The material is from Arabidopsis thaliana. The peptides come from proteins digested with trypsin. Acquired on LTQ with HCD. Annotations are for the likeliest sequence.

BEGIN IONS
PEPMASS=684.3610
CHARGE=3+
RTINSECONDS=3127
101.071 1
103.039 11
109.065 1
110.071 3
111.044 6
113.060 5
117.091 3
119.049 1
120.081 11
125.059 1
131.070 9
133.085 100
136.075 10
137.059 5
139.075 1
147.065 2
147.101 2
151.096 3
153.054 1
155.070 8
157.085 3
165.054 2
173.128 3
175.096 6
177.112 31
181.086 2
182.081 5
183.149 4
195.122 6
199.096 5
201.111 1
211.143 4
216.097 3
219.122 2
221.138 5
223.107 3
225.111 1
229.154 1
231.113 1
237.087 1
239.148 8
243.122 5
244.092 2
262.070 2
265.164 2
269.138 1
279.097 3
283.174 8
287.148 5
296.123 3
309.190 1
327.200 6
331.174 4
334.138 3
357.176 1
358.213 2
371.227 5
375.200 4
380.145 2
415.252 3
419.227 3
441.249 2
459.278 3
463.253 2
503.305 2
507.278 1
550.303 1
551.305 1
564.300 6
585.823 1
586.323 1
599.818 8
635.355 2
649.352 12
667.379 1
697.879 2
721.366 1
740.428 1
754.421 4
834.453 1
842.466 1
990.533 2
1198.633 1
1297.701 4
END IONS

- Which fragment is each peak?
  y1 +Y (182.081), y2 +N (296.123), b3 +AGD (244.092), b4 +L (357.176), b7 +VHQ (721.366), b10 +IGV (990.533), b11(2+) +H (564.300), b12 +A (1198.633), b12(2+) (599.818), b13 +V (1297.701), b13(2+) (649.352), b14(2+) +P (697.879), b15(2+) +I (754.421), y2-NH3 (279.097), y3-NH3 (380.145), a2 (101.071), a3 (216.097), internal PIF (358.213), imm(H) (110.071), imm(F) (120.081), imm(Y) (136.075)

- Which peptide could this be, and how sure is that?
  AGDLVHQIGVHAVPIFTNY (99%)